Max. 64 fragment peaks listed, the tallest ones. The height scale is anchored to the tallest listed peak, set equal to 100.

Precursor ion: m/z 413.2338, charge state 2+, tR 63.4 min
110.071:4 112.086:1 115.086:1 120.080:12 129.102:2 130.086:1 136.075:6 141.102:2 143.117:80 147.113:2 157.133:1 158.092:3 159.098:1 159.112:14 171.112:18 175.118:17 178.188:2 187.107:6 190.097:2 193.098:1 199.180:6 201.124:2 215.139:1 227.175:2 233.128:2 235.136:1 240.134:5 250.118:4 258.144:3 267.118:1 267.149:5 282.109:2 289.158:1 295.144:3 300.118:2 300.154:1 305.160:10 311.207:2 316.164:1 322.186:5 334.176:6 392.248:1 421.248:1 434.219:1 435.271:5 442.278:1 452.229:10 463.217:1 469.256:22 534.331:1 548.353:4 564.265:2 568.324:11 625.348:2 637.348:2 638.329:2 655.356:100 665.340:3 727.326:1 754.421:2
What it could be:
#1 AVSVFFR (high, 99%)
PTMs: none
Calculated monoisotopic mass: 824.4545 Da
Mass error: -1.7 ppm
Explained intensity: 82%
Bonds covered: 6 of 6
Organism: Homo sapiens
Matched peaks: 175.118 y1, 322.186 y2, 469.256 y3, 568.324 y4, 655.356 y5, 754.421 y6, 171.112 b2, 258.144 b3, 158.092 y1-NH3, 305.160 y2-NH3, 452.229 y3-NH3, 637.348 y5-H2O, 638.329 y5-NH3, 240.134 b3-H2O, 143.117 a2, 159.112 internal VS-CO, 187.107 internal VS, 267.149 internal FF-CO, 295.144 internal FF, 316.164 internal SVF-H2O, 334.176 internal SVF, 112.086 imm. R-NH3, 120.080 imm. F

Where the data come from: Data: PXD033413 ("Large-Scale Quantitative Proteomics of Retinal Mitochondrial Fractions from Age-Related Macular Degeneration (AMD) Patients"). Taxon: Homo sapiens. Conditions of this sample: material: retinal pigment epithelium, organelle-enriched fraction; clinical group: no AMD (Minnesota Grading System stage 1). The digesting enzyme was trypsin. Run on Orbitrap Fusion Lumos.